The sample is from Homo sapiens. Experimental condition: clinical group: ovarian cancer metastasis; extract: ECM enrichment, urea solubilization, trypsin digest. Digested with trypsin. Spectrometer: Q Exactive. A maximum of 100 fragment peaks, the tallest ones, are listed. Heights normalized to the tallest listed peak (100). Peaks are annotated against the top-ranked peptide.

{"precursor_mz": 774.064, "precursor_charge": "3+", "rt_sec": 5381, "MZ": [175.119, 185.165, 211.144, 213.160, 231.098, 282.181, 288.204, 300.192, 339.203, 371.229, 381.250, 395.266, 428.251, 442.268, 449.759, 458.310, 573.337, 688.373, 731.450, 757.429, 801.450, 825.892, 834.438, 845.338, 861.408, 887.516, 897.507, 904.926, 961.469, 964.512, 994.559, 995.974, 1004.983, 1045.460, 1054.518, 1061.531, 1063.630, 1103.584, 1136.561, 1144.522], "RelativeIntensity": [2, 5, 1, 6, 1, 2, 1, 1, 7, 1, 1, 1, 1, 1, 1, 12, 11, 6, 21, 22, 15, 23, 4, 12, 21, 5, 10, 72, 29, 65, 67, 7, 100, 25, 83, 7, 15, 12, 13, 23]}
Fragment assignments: 175.119: y(1), 185.165: a(2), 213.160: b(2), 282.181: internal LVS-H2O, 300.192: internal LVS, 381.250: b(4)-H2O, 458.310: y(4), 573.337: y(5), 801.450: y(7), 825.892: y(15)(2+), 861.408: y(16)(2+), 904.926: y(17)(2+), 961.469: y(18)(2+), 964.512: y(8), 995.974: y(19)-H2O(2+), 1004.983: y(19)(2+), 1054.518: y(20)(2+), 1061.531: y(9)-H2O, 1136.561: y(10)
Peptide call: VLVSLSAGGRDEGN[Deamidated]YLDDALVR, 95%
Molecular formula: C99H162N28O36
Matched intensity: 67%
Bonds covered: 12 of 21
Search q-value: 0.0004
Protein: Annexin A4 (ANXA4, P09525)
Protein positions: 151-172
Measured neutral mass: 2319.170 Da
Order taken from the database: V1-L2, G8-E12, G13-N14, L16-D17, A19-V21